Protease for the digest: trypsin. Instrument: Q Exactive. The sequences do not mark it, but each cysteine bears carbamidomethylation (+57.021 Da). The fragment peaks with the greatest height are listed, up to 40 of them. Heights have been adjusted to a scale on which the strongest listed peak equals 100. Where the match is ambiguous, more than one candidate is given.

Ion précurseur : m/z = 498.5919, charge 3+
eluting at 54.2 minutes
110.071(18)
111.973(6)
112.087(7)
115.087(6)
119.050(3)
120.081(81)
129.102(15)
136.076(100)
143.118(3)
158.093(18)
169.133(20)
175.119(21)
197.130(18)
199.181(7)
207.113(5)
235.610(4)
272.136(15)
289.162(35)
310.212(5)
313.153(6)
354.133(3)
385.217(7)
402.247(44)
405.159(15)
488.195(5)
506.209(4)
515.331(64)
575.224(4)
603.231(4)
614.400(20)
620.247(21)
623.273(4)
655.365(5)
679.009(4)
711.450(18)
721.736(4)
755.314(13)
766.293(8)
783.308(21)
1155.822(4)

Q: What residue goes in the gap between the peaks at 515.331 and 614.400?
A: The difference is 99.069, which corresponds to valine (V), residue mass 99.068.

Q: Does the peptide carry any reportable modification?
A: Nope.

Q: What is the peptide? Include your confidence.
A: CPFTNYPVILGGR
Est. probability: 99%

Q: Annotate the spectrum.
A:
112.09  R-NH3 immonium
120.08  F immonium
136.08  Y immonium
158.09  y1-NH3
169.13  int PV-CO
175.12  y1
197.13  int PV
272.14  y3-NH3
289.16  y3
310.21  int PVI
385.22  y4-NH3
402.25  y4
405.16  b3
488.20  b4-H2O
506.21  b4
515.33  y5
603.23  b5-NH3
614.40  y6
620.25  b5
711.45  y7
755.31  a6
766.29  b6-NH3
783.31  b6